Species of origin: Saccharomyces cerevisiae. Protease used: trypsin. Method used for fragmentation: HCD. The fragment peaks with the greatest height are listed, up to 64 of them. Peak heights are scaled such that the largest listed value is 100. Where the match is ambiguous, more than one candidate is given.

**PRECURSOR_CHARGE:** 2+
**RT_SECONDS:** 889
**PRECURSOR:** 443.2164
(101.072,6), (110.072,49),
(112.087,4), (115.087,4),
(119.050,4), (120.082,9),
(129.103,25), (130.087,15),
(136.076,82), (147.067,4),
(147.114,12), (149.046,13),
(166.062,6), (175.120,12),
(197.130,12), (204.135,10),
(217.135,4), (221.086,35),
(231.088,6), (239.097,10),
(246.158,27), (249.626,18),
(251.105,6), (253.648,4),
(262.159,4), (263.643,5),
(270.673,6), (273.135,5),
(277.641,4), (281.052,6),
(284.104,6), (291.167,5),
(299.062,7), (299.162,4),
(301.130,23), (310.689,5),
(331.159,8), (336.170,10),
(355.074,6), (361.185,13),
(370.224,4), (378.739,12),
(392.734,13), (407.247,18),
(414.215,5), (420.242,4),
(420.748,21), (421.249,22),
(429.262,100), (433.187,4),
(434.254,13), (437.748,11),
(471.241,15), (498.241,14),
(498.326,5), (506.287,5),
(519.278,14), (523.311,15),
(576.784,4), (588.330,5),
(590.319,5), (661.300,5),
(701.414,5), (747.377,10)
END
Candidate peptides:
1) [-17.0265]-QIYHDAR: very strong
Modified residues: cyclisation to pyroglutamate on the N-terminus
Monoisotopic mass: 884.4141 Da
Precursor error: +4.7 ppm
Share of listed intensity explained: 30%
Backbone bonds with an ion: 5 of 6
Source protein: Ribosome assembly protein RSM22, mitochondrial (RSM22, P36056)
Organism: Saccharomyces cerevisiae
Precursor neutral mass: 884.418 Da
Residues whose order the peaks leave open: Q1-I2
What each peak is: 101.07 = imm(Q), 110.07 = imm(H), 112.09 = imm(R-NH3), 136.08 = imm(Y), 175.12 = y(1), 197.13 = a(2), 246.16 = y(2), 249.63 = y(4)++, 331.16 = y(5)++, 361.19 = y(3), 414.22 = internal IYH, 498.24 = y(4)